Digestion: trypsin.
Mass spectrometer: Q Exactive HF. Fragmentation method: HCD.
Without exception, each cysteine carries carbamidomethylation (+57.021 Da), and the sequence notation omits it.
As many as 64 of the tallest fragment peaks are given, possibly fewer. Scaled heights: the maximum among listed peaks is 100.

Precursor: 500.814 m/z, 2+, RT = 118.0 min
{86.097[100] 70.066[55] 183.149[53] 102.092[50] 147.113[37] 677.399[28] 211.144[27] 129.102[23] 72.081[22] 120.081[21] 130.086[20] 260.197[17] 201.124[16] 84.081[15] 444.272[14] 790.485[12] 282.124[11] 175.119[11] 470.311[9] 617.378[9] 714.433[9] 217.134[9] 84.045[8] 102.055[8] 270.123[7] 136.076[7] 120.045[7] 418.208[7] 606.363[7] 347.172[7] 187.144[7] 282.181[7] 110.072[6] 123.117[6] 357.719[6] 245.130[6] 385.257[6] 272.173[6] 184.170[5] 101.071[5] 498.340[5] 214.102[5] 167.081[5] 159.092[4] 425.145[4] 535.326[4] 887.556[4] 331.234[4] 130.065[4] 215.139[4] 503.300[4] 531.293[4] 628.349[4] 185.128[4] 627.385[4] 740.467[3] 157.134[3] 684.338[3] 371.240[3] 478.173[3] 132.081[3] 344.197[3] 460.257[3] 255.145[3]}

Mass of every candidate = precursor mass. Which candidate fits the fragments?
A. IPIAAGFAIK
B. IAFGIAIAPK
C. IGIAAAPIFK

Candidate A, IPIAAGFAIK. Ion types: b and y; matched: 9 for A, 3 for B and 2 for C.

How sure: 0.99
What each peak is: y1 = 147.113, y2 = 260.197, y3 = 331.234, y5 = 535.326, y6 = 606.363, y7 = 677.399, y8 = 790.485, y9^2+ = 444.272, b2 = 211.144, y1-H2O = 129.102, y1-NH3 = 130.086, a2 = 183.149, internal IA-CO = 157.134, internal IA = 185.128, internal PIA = 282.181, internal AAGF = 347.172, P immonium = 70.066, K-NH3 immonium = 84.081, L/I immonium = 86.097, F immonium = 120.081
Probable second peptide in the scan: QMLELPLR [z=2] - y1 = 175.119, y3 = 385.257, y4 = 498.340, y5 = 627.385, y6 = 740.467